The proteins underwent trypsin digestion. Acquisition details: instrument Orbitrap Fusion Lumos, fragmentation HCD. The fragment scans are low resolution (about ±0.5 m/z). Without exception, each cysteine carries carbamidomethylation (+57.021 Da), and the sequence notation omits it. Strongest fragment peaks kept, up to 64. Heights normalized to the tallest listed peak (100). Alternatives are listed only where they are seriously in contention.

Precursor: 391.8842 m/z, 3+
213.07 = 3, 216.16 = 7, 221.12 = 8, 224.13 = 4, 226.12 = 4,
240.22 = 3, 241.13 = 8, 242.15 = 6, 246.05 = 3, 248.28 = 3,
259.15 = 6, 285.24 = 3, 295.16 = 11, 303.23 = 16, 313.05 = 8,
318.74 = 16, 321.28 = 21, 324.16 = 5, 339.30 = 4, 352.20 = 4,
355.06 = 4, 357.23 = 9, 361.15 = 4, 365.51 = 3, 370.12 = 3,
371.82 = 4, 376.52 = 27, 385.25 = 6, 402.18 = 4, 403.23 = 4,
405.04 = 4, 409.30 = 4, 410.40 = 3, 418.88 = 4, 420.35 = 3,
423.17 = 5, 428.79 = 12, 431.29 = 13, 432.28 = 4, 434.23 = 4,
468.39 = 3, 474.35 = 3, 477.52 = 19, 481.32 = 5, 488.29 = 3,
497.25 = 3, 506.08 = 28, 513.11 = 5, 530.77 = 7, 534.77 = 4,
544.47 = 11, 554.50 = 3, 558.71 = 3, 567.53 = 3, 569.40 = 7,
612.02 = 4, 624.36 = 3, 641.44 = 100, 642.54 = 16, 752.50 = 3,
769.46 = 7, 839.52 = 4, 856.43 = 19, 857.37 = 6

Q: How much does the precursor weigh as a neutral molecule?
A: (m/z − 1.00728) × 3 = 1172.631 Da.

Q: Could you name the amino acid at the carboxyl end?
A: Arginine (R).

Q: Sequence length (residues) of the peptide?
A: 11 residues.

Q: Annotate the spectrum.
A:
303.23 → y3+ +GAR
431.29 → y4+ +K
544.47 → y5+ +L
641.44 → y6+ +P
321.28 → y6++
769.46 → y7+ +Q
856.43 → y8+ +S
428.79 → y8++
477.52 → y9++ +P
318.74 → y9+++
506.08 → y10++ +G
221.12 → b2+ +YG
432.28 → y4+ isotope
642.54 → y6+ isotope
857.37 → y8+ isotope

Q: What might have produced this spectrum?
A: YGPSQPLKGAR, probability 99%

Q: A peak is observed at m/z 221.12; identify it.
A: The ion at m/z 221.12 is b2+, corresponding to the first 2 residues (YG), charge 1+.

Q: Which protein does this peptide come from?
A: Adenosylhomocysteinase (ahcy-1, P27604), residues 40 to 50.